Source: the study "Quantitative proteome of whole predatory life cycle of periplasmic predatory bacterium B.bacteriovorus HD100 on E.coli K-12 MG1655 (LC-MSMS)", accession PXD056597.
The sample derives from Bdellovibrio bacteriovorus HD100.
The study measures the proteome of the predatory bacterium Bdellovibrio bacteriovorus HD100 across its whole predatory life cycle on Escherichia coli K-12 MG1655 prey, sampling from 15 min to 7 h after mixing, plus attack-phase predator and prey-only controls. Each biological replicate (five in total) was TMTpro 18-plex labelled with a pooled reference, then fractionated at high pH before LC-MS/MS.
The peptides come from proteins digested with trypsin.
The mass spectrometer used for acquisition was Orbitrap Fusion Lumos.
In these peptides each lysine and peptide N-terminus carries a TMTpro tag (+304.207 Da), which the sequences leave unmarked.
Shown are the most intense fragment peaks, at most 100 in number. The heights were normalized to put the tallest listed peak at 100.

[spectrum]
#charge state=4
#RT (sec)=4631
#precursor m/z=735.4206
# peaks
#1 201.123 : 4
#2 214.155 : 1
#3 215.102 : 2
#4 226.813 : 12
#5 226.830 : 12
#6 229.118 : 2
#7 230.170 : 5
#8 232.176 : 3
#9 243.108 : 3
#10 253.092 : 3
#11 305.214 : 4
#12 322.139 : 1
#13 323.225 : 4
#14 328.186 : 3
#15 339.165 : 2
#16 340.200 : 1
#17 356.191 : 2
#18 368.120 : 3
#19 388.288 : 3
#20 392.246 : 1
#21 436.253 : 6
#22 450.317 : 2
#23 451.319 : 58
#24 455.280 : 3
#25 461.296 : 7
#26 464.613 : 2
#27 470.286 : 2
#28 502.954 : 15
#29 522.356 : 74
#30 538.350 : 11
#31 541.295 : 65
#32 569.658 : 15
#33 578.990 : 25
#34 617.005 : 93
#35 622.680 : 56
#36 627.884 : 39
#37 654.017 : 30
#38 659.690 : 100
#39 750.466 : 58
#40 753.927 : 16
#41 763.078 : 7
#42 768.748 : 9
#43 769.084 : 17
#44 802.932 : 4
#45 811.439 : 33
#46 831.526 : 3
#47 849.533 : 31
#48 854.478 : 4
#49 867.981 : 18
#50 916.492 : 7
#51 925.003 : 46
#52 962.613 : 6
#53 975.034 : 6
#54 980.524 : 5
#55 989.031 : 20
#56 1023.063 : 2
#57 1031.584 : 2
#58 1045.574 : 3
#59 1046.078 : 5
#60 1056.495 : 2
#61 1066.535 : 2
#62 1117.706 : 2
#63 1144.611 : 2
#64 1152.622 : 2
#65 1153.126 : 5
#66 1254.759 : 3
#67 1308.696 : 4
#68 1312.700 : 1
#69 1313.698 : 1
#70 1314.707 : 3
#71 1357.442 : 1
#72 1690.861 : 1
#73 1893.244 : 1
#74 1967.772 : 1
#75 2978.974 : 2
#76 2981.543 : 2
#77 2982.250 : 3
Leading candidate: SFIIRPVHHDDLNQLVDLAK 0.99
Calculated mass: 2937.6686 Da
Intensity explained: 78%
Bonds covered: 15 of 19
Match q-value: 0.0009
Protein: Arginine N-succinyltransferase (astA, Q6MRF7)
Measured neutral mass: 2937.653 Da
Residues the ladder does not order: F2-R5, P6-V7
Peak annotations:
y_1+	451.319
y_2+	522.356
y_4+	750.466
y_5+	849.533
y_6+	962.613
b_1+	392.246
b_5++	461.296
b_7+	1117.706
b_8+	1254.759
b_8++	627.884
b_9+++	464.613
b_10++	753.927
b_10+++	502.954
b_11++	811.439
b_11+++	541.295
b_12++	867.981
b_12+++	578.990
b_13++	925.003
b_13+++	617.005
b_14++	989.031
b_14+++	659.690
b_15++	1045.574
b_17++	1152.622
b_17+++	768.748
y_5-H2O+	831.526
b_11-NH3++	802.932
b_13-NH3++	916.492
b_14-NH3++	980.524
int DL-CO	201.123
int VD	215.102
int DL	229.118
int NQ	243.108
int HD	253.092
int LVD	328.186
int LNQ	356.191
int HDD	368.120
whole tag	305.214
b_17+++ isotope	769.084
b_15++ isotope	1046.078
b_17++ isotope	1153.126